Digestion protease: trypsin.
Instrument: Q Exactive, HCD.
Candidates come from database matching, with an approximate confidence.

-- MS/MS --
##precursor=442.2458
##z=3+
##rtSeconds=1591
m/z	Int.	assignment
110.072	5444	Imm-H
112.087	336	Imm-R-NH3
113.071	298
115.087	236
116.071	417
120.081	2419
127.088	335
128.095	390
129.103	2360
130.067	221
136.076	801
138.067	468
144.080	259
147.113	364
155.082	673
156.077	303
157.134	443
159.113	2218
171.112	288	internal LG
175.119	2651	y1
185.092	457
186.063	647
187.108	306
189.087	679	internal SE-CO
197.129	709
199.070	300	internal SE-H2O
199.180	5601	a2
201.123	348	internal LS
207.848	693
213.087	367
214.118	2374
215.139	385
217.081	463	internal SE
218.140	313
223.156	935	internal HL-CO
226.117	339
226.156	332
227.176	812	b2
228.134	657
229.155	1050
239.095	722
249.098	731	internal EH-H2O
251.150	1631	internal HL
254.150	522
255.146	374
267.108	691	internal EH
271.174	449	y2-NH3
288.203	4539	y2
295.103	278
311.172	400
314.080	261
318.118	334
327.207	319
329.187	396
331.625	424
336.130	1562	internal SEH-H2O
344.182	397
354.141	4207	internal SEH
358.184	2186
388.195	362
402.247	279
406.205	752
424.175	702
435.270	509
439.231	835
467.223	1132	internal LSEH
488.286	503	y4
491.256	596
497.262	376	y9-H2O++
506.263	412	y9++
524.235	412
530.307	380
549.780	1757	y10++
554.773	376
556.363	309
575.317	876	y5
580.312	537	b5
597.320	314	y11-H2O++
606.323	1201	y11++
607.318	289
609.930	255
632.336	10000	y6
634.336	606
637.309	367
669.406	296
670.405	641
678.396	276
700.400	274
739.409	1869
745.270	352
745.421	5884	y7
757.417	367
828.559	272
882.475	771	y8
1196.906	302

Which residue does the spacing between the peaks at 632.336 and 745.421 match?
Between the peaks lies a gap of 113.085, matching leucine or isoleucine (L/I), for which the residue mass is 113.084.

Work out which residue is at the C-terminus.
Arginine (R).

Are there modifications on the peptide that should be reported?
No modifications to list.

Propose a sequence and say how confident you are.
  LLSEHLGSAEIR (confident)